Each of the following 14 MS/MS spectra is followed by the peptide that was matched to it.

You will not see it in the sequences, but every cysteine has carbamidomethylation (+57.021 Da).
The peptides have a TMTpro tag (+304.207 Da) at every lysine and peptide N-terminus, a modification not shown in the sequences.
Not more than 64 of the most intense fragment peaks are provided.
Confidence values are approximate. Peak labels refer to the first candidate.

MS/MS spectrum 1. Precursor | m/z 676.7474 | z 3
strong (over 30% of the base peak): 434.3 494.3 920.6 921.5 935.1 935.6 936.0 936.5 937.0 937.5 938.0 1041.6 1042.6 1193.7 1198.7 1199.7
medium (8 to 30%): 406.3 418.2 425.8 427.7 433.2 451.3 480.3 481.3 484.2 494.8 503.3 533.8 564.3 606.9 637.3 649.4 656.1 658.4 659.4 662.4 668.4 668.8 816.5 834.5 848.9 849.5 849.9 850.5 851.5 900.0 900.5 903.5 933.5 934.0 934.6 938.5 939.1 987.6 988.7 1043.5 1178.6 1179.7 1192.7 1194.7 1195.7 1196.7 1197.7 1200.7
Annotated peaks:
mz,ion
418.2,y3
816.5,y7
1041.6,y9
1178.6,y10
987.6,b3
494.3,b3(2+)
606.9,b5(2+)
834.5,b10(2+)
988.7,b3 13C
1042.6,y9 13C
Putative peptide: KIHPQTIIAGWR
Confidence in the match: 0.90
Competing matches: n/a
Chemical formula: C82[13C]14H156N22[15N]4O21
Backbone bonds with an ion: 5 of 11
Residues the ladder does not order: K1-I2, P4-Q5, T6-A9, W11-R12

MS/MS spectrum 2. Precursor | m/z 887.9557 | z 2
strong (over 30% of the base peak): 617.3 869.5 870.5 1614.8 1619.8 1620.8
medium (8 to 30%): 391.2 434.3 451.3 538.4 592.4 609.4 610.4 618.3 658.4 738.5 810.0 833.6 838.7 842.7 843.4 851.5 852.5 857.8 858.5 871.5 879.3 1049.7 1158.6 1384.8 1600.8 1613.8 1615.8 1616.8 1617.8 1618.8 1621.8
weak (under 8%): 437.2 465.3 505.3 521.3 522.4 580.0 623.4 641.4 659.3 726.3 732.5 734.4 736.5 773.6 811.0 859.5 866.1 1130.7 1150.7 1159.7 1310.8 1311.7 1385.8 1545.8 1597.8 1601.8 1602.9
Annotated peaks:
mz,ion
391.2,y3
617.3,y5
1049.7,y6
1150.7,y7
1310.8,y8
465.3,b1
726.3,b3
1158.6,b4
580.0,b4(2+)
1384.8,b6
736.5,b7(2+)
1600.8,b8
437.2,a1
1130.7,a4
618.3,y5 13C
1159.7,b4 13C
1311.7,y8 13C
1385.8,b6 13C
1601.8,b8 13C
Putative peptide: CCTKPESER
Confidence in the match: 0.90
Competing matches: n/a
Chemical formula: C60[13C]14H125N17[15N]4O24S2
Backbone bonds with an ion: 7 of 8
Residues the ladder does not order: P5-E6

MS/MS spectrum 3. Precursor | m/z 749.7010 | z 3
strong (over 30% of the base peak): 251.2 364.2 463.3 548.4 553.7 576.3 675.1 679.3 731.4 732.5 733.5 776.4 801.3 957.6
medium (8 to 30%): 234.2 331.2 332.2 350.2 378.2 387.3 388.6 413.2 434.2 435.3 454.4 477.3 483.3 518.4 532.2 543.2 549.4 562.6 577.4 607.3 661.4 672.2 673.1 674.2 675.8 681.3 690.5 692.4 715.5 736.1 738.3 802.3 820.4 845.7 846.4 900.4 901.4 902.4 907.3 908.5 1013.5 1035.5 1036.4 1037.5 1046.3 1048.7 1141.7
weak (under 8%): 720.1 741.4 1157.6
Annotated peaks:
mz,ion
543.2,y4
672.2,y5
801.3,y6
900.4,y7
1013.5,y8
1141.7,y9
607.3,y10(2+)
434.2,b1
661.4,b3
776.4,b4
1035.5,b6
553.7,b7(2+)
1037.5,b15(2+)
907.3,b5 or y15(2+)
673.1,y5 13C
802.3,y6 13C
1036.4,b6 13C
Putative peptide: ELNDMQAQLVEECAHR
Confidence in the match: 0.90
Competing matches: n/a
Chemical formula: C86[13C]7H152N26[15N]2O32S2
Backbone bonds with an ion: 11 of 15
Residues the ladder does not order: L2-N3, M5-Q6, C13-H15

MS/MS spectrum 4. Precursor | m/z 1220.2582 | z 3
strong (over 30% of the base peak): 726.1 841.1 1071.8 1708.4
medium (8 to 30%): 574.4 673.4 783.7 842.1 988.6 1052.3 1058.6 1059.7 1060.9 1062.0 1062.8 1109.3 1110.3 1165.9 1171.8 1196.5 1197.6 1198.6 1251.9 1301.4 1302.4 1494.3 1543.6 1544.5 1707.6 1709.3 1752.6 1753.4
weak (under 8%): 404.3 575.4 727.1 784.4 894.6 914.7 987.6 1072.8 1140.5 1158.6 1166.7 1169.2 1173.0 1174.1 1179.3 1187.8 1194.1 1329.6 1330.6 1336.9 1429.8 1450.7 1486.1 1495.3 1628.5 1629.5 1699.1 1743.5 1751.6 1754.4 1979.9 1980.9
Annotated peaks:
mz,ion
574.4,y5
987.6,y9
1058.6,y10
1329.6,y13
1628.5,y29(2+)
404.3,b1
673.4,b4
1450.7,b10
726.1,b10(2+)
783.7,b11(2+)
841.1,b12(2+)
914.7,b13(2+)
1052.3,b15(2+)
1109.3,b16(2+)
1165.9,b17(2+)
1251.9,b19(2+)
1301.4,b20(2+)
1336.9,b21(2+)
1486.1,b24(2+)
1543.6,b25(2+)
1707.6,b28(2+)
575.4,y5 13C
1330.6,y13 13C
Putative peptide: VGPDTERIYDDDFFQNLDGVANALDNVDAR
Confidence in the match: 0.99
Competing matches: n/a
Chemical formula: C152[13C]7H241N41[15N]2O56
Backbone bonds with an ion: 15 of 29
Residues the ladder does not order: G2-D4, T5-D10, F14-Q15, D18-G19, N22-L24, N26-D28, A29-R30

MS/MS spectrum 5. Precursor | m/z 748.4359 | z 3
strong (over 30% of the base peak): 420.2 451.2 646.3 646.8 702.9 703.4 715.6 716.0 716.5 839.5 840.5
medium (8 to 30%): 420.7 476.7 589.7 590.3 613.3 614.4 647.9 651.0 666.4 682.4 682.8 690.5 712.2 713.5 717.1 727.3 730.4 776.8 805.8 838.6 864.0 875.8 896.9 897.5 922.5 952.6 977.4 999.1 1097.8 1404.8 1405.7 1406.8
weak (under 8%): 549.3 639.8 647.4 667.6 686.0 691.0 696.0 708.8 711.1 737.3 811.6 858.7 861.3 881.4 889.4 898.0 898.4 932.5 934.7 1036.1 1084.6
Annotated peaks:
mz,ion
451.2,y1
839.5,y4
952.6,y5
838.6,b5
589.7,b8(2+)
646.8,b9(2+)
1404.8,b10
702.9,b10(2+)
896.9,b13(2+)
Putative peptide: SLLGYDPQILQM[+15.9949]LK
Confidence in the match: 0.90
Competing matches: LFADAVQELLPQYK (confidence 0.05)
Chemical formula: C90[13C]14H173N19[15N]4O28S
Backbone bonds with an ion: 5 of 13
Residues the ladder does not order: S1-Y5, D6-Q8, Q11-L13

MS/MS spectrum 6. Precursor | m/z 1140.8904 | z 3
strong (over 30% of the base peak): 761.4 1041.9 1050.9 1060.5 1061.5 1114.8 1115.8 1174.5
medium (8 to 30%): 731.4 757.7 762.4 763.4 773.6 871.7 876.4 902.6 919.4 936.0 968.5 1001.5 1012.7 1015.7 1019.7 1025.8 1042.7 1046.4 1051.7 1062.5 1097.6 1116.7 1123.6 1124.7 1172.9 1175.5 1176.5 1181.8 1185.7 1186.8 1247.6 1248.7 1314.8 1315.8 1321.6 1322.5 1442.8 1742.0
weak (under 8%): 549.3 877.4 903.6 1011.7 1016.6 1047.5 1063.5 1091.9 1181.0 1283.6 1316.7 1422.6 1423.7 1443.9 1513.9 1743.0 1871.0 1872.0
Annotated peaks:
mz,ion
549.3,y4
761.4,y6
876.4,y7
1060.5,y9
1174.5,y10
1321.6,y11
1422.6,y12
773.6,b4
902.6,b5
1015.7,b6
1114.8,b7
1185.7,b8
1314.8,b9
1442.8,b10
1513.9,b11
757.7,b11(2+)
1742.0,b13
871.7,b13(2+)
1871.0,b14
936.0,b14(2+)
1050.9,b16(2+)
1181.0,b18(2+)
1041.9,b16-H2O(2+)
762.4,y6 13C
877.4,y7 13C
903.6,b5 13C
1016.6,b6 13C
1061.5,y9 13C
1175.5,y10 13C
1186.8,b8 13C
1315.8,b9 13C
1423.7,y12 13C
1443.9,b10 13C
1743.0,b13 13C
1872.0,b14 13C
Putative peptide: QQLVELVAEQADLEQTFNPSDPDCVDR
Confidence in the match: 0.99
Competing matches: n/a
Chemical formula: C139[13C]7H231N37[15N]2O53S
Backbone bonds with an ion: 17 of 26
Residues the ladder does not order: Q1-V4, D12-L13, P19-S20, P22-D23, C24-R27

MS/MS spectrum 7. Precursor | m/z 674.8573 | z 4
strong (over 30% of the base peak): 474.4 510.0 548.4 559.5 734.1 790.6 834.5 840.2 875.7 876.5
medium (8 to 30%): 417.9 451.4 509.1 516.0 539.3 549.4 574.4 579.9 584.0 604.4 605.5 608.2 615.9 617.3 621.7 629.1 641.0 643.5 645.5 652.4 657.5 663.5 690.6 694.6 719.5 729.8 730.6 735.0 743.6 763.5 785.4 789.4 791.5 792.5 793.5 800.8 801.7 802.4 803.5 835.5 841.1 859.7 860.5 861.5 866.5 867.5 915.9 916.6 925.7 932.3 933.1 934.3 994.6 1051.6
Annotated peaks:
mz,ion
641.0,y11(2+)
690.6,y12(2+)
734.1,y13(2+)
790.6,y14(2+)
840.2,y15(2+)
875.7,y16(2+)
932.3,y17(2+)
763.5,b4
834.5,b5
474.4,b6(2+)
510.0,b7(2+)
559.5,b8(2+)
835.5,b5 13C
Putative peptide: TIEDAIAVLSVAEEAADRHPER
Confidence in the match: 0.99
Competing matches: n/a
Chemical formula: C109[13C]7H191N31[15N]2O40
Backbone bonds with an ion: 8 of 21
Residues the ladder does not order: T1-D4, A12-R22

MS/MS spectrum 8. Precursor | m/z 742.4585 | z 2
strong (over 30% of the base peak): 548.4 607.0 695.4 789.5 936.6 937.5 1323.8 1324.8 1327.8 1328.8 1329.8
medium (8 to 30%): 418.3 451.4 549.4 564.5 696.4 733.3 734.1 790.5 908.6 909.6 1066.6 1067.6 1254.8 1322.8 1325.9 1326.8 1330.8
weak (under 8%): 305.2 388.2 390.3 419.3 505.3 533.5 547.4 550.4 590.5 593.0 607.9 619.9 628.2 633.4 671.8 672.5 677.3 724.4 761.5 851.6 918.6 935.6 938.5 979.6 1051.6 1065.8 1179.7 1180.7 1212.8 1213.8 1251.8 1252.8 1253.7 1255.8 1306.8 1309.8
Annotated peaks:
mz,ion
451.4,y1
548.4,y2
695.4,y3
851.6,y4
979.6,y5
1066.6,y6
418.3,b1
505.3,b2
633.4,b3
789.5,b4
936.6,b5
918.6,b5-H2O
390.3,a1
761.5,a4
908.6,a5
733.3,precursor-H2O(2+)
419.3,b1 13C
549.4,y2 13C
696.4,y3 13C
790.5,b4 13C
937.5,b5 13C
1067.6,y6 13C
Putative peptide: LSQRFPK
Confidence in the match: 0.90
Competing matches: n/a
Chemical formula: C56[13C]14H116N14[15N]4O16
Backbone bonds with an ion: 6 of 6
Residues the ladder does not order: none

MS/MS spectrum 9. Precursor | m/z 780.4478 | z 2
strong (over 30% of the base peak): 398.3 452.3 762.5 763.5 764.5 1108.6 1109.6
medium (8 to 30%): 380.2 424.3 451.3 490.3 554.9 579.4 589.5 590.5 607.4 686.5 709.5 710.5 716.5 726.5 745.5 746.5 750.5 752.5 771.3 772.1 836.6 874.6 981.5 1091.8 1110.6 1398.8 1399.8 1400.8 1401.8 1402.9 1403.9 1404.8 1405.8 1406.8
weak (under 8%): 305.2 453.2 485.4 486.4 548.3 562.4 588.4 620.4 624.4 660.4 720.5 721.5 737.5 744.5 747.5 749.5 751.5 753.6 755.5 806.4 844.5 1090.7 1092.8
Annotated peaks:
mz,ion
451.3,y1
579.4,y2
716.5,y3
874.6,y5
1108.6,y7
554.9,y7(2+)
452.3,b1
686.5,b3
844.5,b5
981.5,b6
562.4,y2-NH3
1090.7,y7-H2O
755.5,b4-H2O
424.3,a1
745.5,a4
771.3,precursor-H2O(2+)
453.2,b1 13C
Putative peptide: FPHSAHQK
Confidence in the match: 0.98
Competing matches: n/a
Chemical formula: C59[13C]14H112N16[15N]4O17
Backbone bonds with an ion: 5 of 7
Residues the ladder does not order: P2-H3, S4-A5

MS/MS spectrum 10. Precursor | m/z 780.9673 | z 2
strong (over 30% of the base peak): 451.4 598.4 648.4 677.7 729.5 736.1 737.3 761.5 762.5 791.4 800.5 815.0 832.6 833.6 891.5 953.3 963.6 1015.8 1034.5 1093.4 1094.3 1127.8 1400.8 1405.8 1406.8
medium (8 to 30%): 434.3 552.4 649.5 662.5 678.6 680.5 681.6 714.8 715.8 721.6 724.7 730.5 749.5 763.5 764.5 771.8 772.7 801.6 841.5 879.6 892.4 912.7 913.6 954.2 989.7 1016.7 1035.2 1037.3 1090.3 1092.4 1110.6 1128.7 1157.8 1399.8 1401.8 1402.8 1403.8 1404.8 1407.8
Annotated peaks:
mz,ion
451.4,y1
598.4,y2
729.5,y3
800.5,y4
913.6,y5
1127.8,y7
434.3,b1
648.4,b3
761.5,b4
832.6,b5
963.6,b6
1110.6,b7
649.5,b3 13C
730.5,y3 13C
801.6,y4 13C
833.6,b5 13C
1128.7,y7 13C
Putative peptide: ETLLAMFK
Confidence in the match: 0.99
Competing matches: n/a
Chemical formula: C60[13C]14H123N11[15N]4O18S
Backbone bonds with an ion: 6 of 7
Residues the ladder does not order: T2-L3

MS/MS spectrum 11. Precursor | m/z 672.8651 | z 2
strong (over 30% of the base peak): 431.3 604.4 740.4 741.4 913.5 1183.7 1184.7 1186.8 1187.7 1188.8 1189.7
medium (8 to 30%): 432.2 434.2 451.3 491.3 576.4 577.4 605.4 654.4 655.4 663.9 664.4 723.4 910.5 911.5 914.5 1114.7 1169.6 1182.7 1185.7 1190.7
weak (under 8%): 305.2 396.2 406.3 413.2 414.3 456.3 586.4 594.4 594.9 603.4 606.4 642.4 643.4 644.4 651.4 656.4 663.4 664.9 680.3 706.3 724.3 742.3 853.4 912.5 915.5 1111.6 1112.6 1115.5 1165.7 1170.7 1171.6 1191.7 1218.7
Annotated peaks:
mz,ion
431.3,y3
643.4,y5
740.4,y6
853.4,y7
910.5,y8
434.2,b1
491.3,b2
604.4,b3
913.5,b6
1169.6,b8
413.2,y3-H2O
723.4,y6-NH3
586.4,b3-H2O
406.3,a1
576.4,a3
663.4,precursor-H2O(2+)
432.2,y3 13C
605.4,b3 13C
724.3,y6-NH3 13C
741.4,y6 13C
911.5,y8 13C
914.5,b6 13C
1170.7,b8 13C
Putative peptide: EGIPPDQQR via the M+1 peak
Confidence in the match: 0.90
Competing matches: n/a
Chemical formula: C51[13C]7H95N15[15N]2O19
Backbone bonds with an ion: 6 of 8
Residues the ladder does not order: P5-D6

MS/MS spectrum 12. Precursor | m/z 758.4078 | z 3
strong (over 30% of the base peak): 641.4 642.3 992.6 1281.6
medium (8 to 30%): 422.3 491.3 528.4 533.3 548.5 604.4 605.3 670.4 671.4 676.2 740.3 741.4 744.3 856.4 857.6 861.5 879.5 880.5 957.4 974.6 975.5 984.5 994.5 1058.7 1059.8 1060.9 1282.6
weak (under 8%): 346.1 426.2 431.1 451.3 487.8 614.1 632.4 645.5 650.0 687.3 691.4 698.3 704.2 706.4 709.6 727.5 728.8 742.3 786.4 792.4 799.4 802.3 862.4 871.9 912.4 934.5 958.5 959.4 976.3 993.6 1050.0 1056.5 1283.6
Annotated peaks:
mz,ion
533.3,y5
670.4,y6
856.4,y7
984.5,y8
528.4,y9(2+)
1281.6,y11
641.4,y11(2+)
491.3,b1
604.4,b2
691.4,b3
792.4,b4
879.5,b5
992.6,b6
645.5,b9(2+)
709.6,b10(2+)
802.3,b11(2+)
1050.0,b16(2+)
632.4,y11-H2O(2+)
861.5,b5-H2O
974.6,b6-H2O
862.4,b5-H2O 13C
975.5,b6-H2O 13C
993.6,b6 13C
1282.6,y11 13C
Putative peptide: WLSTSIPEAQWHSSLAR
Confidence in the match: 0.99
Competing matches: n/a
Chemical formula: C97[13C]7H158N26[15N]2O29
Backbone bonds with an ion: 12 of 16
Residues the ladder does not order: P7-E8, S13-A16

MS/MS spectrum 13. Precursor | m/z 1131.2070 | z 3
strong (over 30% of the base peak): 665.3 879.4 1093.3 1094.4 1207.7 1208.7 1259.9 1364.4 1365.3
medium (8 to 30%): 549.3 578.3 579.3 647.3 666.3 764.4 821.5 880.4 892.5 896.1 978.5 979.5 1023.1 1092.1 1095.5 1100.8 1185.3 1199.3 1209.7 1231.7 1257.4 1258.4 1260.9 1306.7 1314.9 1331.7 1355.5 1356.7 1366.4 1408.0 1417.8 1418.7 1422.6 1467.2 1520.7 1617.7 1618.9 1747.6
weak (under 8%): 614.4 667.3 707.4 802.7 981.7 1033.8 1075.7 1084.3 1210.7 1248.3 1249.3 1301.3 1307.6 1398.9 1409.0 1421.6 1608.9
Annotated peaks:
mz,ion
578.3,y5
665.3,y6
764.4,y7
879.4,y8
978.5,y9
1422.6,y26(2+)
549.3,b2
707.4,b4
821.5,b5
892.5,b6
1417.8,b11
1257.4,b20(2+)
1314.9,b21(2+)
1364.4,b22(2+)
1408.0,b23(2+)
647.3,y6-H2O
1248.3,b20-H2O(2+)
1093.3,b17(2+) or y19(2+)
579.3,y5 13C
666.3,y6 13C
880.4,y8 13C
1418.7,b11 13C
Putative peptide: LMSANASDLPLSIECFMNDVDVSGTMNR
Confidence in the match: 0.98
Competing matches: n/a
Chemical formula: C135[13C]7H232N36[15N]2O49S4
Backbone bonds with an ion: 10 of 27
Residues the ladder does not order: L1-M2, S3-A4, S7-L11, S12-D19, G24-R28

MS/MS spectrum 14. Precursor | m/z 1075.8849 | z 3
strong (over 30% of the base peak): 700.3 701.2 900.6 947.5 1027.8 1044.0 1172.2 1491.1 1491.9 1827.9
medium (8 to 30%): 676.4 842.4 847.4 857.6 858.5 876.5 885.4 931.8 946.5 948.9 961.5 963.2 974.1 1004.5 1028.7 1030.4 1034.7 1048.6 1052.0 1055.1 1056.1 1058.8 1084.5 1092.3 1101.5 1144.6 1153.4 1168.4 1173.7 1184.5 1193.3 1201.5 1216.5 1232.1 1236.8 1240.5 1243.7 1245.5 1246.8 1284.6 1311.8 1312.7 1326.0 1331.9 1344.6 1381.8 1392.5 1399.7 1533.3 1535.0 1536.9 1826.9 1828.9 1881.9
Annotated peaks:
mz,ion
946.5,y9
885.4,y16(2+)
1826.9,y17
1284.6,b8
1399.7,b9
700.3,b9(2+)
963.2,b14(2+)
1027.8,b15(2+)
1311.8,b20(2+)
1491.1,b24(2+)
1381.8,b9-H2O
1084.5,y20(2+) or b16(2+)
Putative peptide: SFSERFPEDGPELEEILTQLATADAR
Confidence in the match: 0.90
Competing matches: n/a
Chemical formula: C135[13C]7H222N34[15N]2O49
Backbone bonds with an ion: 8 of 25
Residues the ladder does not order: S1-E8, P11-E14, T18-L20, A21-D24, A25-R26

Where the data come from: The sample derives from Homo sapiens. The proteins had been digested by trypsin. The technique used to fragment the peptides was CID. Fragment masses are of low resolution, good to about 0.5 m/z.